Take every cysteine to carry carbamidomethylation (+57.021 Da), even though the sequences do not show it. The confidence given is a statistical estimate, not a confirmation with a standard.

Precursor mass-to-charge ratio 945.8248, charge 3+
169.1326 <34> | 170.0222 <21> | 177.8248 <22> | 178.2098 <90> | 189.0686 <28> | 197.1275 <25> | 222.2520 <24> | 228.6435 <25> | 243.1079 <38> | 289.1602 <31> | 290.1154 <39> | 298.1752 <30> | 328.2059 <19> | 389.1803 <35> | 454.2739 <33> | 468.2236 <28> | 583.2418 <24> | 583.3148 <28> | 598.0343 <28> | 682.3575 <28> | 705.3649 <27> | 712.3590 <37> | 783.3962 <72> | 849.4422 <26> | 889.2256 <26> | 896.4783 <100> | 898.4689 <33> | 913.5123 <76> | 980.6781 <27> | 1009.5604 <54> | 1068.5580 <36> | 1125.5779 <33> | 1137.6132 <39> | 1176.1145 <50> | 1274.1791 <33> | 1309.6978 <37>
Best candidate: MGTPVTINQVLDQETAQLIAEELGHK - 90%
PTMs: none
Chemical formula: C122H203N33O42S
Intensity explained: 49%
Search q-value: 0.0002
Ions assigned: 454.2739 = y4; 583.3148 = y5; 712.3590 = y6; 783.3962 = y7; 896.4783 = y8; 1009.5604 = y9; 1137.6132 = y10; 1309.6978 = y12; 189.0686 = b2; 290.1154 = b3; 468.2236 = b5-H2O; 682.3575 = b7-H2O; 169.1326 = PV-CO internal; 197.1275 = PV internal; 243.1079 = NQ internal; 298.1752 = TPV internal

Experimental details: The digesting enzyme was trypsin. The spectra come from Orbitrap Fusion Lumos, and fragmentation was by HCD.